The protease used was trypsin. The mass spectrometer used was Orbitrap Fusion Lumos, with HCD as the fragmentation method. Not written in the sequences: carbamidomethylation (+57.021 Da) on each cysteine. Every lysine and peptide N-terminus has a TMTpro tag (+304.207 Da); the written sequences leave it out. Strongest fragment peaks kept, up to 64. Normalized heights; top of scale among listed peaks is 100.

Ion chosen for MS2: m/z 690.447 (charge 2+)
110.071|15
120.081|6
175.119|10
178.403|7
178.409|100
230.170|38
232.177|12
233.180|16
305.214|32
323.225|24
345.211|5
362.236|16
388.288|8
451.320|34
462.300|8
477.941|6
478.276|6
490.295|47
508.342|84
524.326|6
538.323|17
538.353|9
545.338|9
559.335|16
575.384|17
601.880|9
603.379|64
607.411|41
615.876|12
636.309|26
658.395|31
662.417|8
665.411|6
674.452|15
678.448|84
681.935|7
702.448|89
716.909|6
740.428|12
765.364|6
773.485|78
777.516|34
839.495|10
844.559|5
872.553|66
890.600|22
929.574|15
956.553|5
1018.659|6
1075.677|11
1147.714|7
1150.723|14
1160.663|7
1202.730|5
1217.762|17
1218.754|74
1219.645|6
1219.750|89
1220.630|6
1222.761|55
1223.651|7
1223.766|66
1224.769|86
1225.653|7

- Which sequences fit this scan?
  1. GQLVAVGK (high, 99%)

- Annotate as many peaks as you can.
  - 702.448: b4
- 508.342: y2
- 678.448: y4
- 773.485: b5
- 872.553: b6
- 603.379: b3
- 490.295: b2
- 607.411: y3
- 777.516: y5
- 451.320: y1
- 305.214: cleaved tag
- 890.600: y6
- 575.384: a3
- 362.236: b1
- 674.452: a4
- 929.574: b7
- 462.300: a2
- 681.935: precursor-NH3++
- 1018.659: y7
- 844.559: a6

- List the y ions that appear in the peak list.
  y1, y2, y3, y4, y5, y6 and y7.

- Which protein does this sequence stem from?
  CD109 antigen (CD109, Q6YHK3), residues 504 to 511.